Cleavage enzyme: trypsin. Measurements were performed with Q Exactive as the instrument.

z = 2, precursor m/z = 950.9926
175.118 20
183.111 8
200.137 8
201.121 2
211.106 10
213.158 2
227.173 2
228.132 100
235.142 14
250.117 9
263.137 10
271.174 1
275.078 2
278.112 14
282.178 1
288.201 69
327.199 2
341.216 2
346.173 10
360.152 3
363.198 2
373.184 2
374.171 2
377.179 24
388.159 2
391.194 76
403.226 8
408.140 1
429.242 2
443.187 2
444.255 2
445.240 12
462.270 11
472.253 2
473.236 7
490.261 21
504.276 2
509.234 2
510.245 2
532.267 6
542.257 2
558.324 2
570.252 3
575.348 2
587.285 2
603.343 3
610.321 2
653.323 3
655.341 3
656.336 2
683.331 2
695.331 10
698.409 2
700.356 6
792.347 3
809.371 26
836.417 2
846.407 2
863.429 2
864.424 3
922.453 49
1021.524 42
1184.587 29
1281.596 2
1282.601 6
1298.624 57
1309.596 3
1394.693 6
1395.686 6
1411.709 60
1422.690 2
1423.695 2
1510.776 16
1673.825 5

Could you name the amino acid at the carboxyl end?
Arginine (R).

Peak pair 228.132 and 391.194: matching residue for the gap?
Measured gap 163.062 versus residue mass 163.063: a match to tyrosine (Y).

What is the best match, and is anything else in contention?
  LNYVLNYVLNYEDIR (almost certain)

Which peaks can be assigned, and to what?
175.118 (y1), 200.137 (a2), 211.106 (b2-NH3), 213.158 (internal VL), 228.132 (b2), 235.142 (internal YV-CO), 250.117 (internal NY-CO), 263.137 (internal YV), 271.174 (y2-NH3), 278.112 (internal NY), 288.201 (y2), 327.199 (internal VLN), 363.198 (a3), 373.184 (b3-H2O), 374.171 (b3-NH3), 377.179 (internal NYV), 391.194 (b3), 403.226 (y3), 408.140 (internal YED), 462.270 (a4), 472.253 (b4-H2O), 473.236 (b4-NH3), 490.261 (b4), 532.267 (y4), 575.348 (a5), 603.343 (b5), 695.331 (y5), 700.356 (b6-NH3), 792.347 (y6-NH3), 809.371 (y6), 863.429 (b7-NH3), 922.453 (y7), 1021.524 (y8), 1184.587 (y9), 1281.596 (y10-NH3), 1298.624 (y10), 1394.693 (y11-NH3), 1395.686 (y11-NH3 M+1), 1411.709 (y11), 1510.776 (y12), 1673.825 (y13)